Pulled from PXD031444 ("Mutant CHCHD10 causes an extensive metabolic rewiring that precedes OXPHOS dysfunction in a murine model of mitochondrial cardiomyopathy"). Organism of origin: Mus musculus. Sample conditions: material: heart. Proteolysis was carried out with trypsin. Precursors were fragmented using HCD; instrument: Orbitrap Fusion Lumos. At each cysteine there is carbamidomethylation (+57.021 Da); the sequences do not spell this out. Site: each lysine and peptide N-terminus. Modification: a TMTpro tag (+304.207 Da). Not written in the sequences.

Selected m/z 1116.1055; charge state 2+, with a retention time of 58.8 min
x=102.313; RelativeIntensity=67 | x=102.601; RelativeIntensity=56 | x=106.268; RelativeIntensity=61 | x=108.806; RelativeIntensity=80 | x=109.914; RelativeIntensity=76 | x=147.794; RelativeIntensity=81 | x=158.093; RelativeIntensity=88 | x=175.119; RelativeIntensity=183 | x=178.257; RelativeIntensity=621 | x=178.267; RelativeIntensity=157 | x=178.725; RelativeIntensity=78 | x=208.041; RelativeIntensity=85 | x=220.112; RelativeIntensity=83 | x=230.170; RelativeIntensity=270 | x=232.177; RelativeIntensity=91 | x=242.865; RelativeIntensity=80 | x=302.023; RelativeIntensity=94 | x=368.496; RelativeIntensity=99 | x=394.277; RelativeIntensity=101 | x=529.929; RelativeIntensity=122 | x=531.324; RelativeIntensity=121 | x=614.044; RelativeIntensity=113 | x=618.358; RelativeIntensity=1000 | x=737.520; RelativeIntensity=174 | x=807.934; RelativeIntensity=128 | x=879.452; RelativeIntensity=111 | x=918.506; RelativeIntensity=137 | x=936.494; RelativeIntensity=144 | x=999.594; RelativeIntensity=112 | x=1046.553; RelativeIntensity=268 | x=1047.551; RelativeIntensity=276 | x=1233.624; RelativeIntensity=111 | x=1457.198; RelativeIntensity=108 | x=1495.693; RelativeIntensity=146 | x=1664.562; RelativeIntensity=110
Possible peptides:
1) KMMADEALDSGLVSR: 99%
PTMs: only the fixed ones
Molecular formula: C82[13C]14H165N21[15N]4O30S2
Calculated mass: 2230.1947 Da
Mass error: +0.8 ppm
Intensity explained: 41%
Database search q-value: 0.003
Source protein: Delta(3,5)-Delta(2,4)-dienoyl-CoA isomerase, mitochondrial (Ech1, O35459)
Location: 230-244
Residues the ladder does not order: A4-D5, E6-D9, L12-S14
Marked peaks:
m/z 158.093: y1-NH3
m/z 175.119: y1
m/z 531.324: y5
m/z 618.358: y6
m/z 737.520: b1
m/z 879.452: b11^2
m/z 999.594: b3
m/z 1046.553: y10
m/z 1047.551: y10 13C